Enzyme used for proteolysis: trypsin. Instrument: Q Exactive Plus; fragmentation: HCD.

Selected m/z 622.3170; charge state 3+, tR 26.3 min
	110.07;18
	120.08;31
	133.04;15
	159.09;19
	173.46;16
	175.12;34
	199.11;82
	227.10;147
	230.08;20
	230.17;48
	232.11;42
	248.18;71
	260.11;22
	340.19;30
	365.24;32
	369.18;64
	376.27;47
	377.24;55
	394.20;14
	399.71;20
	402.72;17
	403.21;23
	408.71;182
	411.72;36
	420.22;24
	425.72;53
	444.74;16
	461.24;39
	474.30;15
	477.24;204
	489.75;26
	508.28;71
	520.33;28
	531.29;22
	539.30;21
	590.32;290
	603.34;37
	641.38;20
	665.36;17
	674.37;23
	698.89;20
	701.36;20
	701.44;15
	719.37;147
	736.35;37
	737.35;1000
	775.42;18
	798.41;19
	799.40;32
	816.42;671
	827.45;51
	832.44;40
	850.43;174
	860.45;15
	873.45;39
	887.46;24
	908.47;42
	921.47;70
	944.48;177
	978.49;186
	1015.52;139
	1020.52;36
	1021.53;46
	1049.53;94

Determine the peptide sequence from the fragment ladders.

The neutral mass is 1863.929 Da for the 3+ precursor at m/z 622.3170.

Beginning at water plus a proton (19.018), read the y ions from the C-terminus:
y1 175.12: +156.10 = R
y ion 420.22: +245.10 = possibly M + N
y ion 477.24: +57.02 = G
y ion 590.32: +113.08 = L/I
y ion 719.37: +129.05 = E
y ion 816.42: +97.05 = P
y ion 887.46: +71.04 = A
y ion 944.48: +57.02 = G
y ion 1015.52: +71.04 = A
Step from the last y ion to MH+: 849.42 = residues left unassigned

Start at 1.007 (a proton) and follow the b series from the N-terminus:
b1 377.24: +376.23 = F with the terminal +229.16
b2 508.28: +131.04 = M
b4 737.35: +229.07 = possibly D + N
b5 850.43: +113.08 = L/I
b6 921.47: +71.04 = A
b7 978.49: +57.02 = G
b8 1049.53: +71.04 = A

These steps get as far as [TMT6plex]-FM[229.07]LAGAPELG[245.10]R, leaving the gaps open. L is written for L/I.

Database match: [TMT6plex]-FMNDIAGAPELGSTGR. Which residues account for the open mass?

The gap of 229.07 is ND, calculated 229.070.
The gap of 245.10 is STG, calculated 245.101.
The peptide's calculated mass is 1863.935 Da.

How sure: 99%
What each peak is:
m/z 120.08: imm(F)
m/z 175.12: y1
m/z 199.11: int PE-CO
m/z 227.10: int PE
m/z 230.08: int ND
m/z 230.17: cleaved tag
m/z 340.19: int PEL
m/z 377.24: b1
m/z 399.71: y8-H2O 2+
m/z 408.71: y8 2+
m/z 420.22: y4
m/z 477.24: y5
m/z 508.28: b2
m/z 590.32: y6
m/z 701.36: y7-H2O
m/z 719.37: y7
m/z 736.35: y15-NH3 2+
m/z 737.35: b4
m/z 798.41: y8-H2O
m/z 799.40: y8-NH3
m/z 816.42: y8
m/z 850.43: b5
m/z 887.46: y9
m/z 921.47: b6
m/z 944.48: y10
m/z 978.49: b7
m/z 1015.52: y11
m/z 1021.53: a8
m/z 1049.53: b8